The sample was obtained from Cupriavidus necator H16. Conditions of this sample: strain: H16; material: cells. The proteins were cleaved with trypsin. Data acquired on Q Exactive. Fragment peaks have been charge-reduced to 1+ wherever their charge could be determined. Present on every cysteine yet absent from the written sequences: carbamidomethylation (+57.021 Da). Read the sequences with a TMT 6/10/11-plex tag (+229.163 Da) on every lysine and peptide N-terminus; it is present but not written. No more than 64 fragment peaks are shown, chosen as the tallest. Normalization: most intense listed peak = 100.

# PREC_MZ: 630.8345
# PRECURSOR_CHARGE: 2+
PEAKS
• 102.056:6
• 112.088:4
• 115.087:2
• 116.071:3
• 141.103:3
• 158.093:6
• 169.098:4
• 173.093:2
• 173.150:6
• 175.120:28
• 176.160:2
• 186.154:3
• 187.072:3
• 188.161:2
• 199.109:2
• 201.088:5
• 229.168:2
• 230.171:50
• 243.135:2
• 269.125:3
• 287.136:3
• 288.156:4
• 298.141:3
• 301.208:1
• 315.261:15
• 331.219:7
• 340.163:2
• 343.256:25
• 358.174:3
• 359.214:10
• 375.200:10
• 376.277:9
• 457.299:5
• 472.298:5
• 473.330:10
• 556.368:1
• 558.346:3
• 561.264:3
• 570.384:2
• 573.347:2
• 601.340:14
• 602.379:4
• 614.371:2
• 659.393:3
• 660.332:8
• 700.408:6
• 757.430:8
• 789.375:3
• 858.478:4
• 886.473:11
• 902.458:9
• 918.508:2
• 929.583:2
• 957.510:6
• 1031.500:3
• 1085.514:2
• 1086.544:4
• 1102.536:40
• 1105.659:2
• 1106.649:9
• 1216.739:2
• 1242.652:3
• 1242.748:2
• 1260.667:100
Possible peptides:
1. ELEVGEAER [high, 99%]
Mods: only the fixed ones | Elemental formula: C50[13C]4H90N13[15N]O20 | Calculated mass: 1259.6560 Da | Precursor error: -1.3 ppm | Explained intensity: 61% | Cleavages seen: 8 of 8 | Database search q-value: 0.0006 | Measured neutral mass: 1259.654 Da | Order not shown by the fragments: none
Fragment matches: y1 at 175.12; y3 at 375.20; y5 at 561.26; y6 at 660.33; y7 at 789.38; y8 at 902.46; b1 at 359.21; b2 at 472.30; b3 at 601.34; b4 at 700.41; b5 at 757.43; b6 at 886.47; b7 at 957.51; b8 at 1086.54; y1-NH3 at 158.09; y2-NH3 at 287.14; y3-NH3 at 358.17; a1 at 331.22; a3 at 573.35; a6 at 858.48; precursor at 1260.67; Imm-E at 102.06; Imm-R-NH3 at 112.09; cleaved tag at 230.17